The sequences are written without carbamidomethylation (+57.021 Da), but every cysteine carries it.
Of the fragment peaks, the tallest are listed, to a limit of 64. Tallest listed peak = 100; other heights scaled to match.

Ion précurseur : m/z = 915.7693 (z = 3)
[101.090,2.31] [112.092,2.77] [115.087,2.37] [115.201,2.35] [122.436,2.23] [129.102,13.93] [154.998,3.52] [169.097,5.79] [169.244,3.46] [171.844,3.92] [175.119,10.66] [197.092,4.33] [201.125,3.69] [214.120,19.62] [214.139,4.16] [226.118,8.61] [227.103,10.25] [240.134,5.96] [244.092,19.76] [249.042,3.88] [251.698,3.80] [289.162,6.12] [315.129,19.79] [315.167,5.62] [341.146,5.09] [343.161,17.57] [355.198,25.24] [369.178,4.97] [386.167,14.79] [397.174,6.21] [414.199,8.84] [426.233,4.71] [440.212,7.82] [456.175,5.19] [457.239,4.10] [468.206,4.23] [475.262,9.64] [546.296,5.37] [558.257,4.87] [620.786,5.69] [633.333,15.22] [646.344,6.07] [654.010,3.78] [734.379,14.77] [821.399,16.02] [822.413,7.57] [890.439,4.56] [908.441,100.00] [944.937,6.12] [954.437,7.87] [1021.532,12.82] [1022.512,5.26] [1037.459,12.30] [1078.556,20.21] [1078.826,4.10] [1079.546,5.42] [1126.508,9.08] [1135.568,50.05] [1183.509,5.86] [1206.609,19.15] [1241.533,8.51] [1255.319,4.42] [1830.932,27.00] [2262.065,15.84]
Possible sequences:
* VNEAAPEKPQDDSGTAGGISSTSASVNR 0.99
Modifications: none
Formula: C110H181N35O47
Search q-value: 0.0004
Measured neutral mass: 2744.286 Da
Assigned peaks: internal AP = 169.097, y1 = 175.119, b2-NH3 = 197.092, internal IS = 201.125, b2 = 214.120, internal PQ = 226.118, internal PE = 227.103, internal AAP = 240.134, internal NE = 244.092, y2 = 289.162, internal NEA = 315.129, a3 = 315.167, internal PQD = 341.146, b3 = 343.161, internal PEK = 355.198, internal EAAP = 369.178, internal NEAA = 386.167, b4-NH3 = 397.174, b4 = 414.199, internal APEK = 426.233, internal PQDD = 456.175, b5-NH3 = 468.206, y4 = 475.262, y5 = 546.296, y6 = 633.333, y7 = 734.379, y9-H2O = 890.439, y9 = 908.441, y20-H2O 2+ = 944.937, b20-NH3 2+ = 954.437, y10 = 1021.532, y11 = 1078.556, y12 = 1135.568, y13 = 1206.609

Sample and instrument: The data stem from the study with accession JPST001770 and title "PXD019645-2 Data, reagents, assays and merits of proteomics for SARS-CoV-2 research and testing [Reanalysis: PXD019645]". Cell line proteomes, deep-scale with peptide fractionation; LC-MS/MS on an Orbitrap Fusion Lumos; reanalysed with MaxQuant. The peptides come from proteins digested with trypsin. Tandem mass spectra were obtained on Orbitrap Fusion Lumos.